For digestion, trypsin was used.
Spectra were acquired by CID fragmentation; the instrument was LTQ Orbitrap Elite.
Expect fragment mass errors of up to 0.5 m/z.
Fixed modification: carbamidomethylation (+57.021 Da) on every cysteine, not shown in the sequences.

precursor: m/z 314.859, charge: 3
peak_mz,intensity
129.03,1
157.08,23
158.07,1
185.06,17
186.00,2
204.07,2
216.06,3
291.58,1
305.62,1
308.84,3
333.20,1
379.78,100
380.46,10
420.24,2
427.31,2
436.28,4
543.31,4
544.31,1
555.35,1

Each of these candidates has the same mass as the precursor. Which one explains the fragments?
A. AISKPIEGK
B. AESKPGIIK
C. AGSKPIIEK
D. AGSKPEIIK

Final answer: A, AISKPIEGK.

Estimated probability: 0.99
Ions assigned:
* 157.08 = a2+
* 185.06 = b2+
* 308.84 = parent-H2O+++
* 379.78 = y7++
* 436.28 = y8++
* 543.31 = y5+
* 544.31 = y5+ iso1